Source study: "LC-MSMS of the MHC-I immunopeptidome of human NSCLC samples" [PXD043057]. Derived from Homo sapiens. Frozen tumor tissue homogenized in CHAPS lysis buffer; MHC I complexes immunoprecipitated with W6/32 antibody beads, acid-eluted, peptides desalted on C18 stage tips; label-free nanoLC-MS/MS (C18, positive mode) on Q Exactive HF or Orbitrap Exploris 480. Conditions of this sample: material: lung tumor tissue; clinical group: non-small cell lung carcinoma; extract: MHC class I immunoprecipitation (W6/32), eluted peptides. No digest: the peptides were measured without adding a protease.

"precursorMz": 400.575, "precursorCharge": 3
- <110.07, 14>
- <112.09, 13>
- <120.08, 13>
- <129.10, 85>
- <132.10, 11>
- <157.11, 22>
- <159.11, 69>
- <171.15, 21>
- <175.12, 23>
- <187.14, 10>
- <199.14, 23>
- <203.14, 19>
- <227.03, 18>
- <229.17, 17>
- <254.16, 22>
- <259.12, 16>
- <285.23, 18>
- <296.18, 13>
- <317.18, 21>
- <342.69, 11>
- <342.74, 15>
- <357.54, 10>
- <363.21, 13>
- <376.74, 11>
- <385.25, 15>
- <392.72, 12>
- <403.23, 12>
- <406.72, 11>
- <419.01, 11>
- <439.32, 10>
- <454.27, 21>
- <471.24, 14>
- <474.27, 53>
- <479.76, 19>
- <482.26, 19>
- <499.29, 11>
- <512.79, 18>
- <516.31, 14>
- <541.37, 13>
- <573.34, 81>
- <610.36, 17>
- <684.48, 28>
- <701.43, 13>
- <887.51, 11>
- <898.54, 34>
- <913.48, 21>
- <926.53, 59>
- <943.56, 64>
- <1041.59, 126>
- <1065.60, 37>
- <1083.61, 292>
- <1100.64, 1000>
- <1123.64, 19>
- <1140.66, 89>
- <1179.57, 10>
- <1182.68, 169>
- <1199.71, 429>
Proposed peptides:
1. RRWKGLERV: 90%
PTMs: none
Explained intensity: 24%
Cleavages seen: 6 of 8
Protein match: E3 ubiquitin-protein ligase RNF213 (RNF213, Q63HN8)
Organism: Homo sapiens
Observed mass: 1198.703 Da
Ions assigned:
403.23  y_3+
516.31  y_4+
573.34  y_5+
701.43  y_6+
887.51  y_7+
157.11  b_2++
499.29  b_3+
926.53  b_7+
296.18  b_2-NH3+
482.26  b_3-NH3+
610.36  b_4-NH3+
1065.60  b_8-NH3+
898.54  a_7+
1199.71  parent+
112.09  imm R-NH3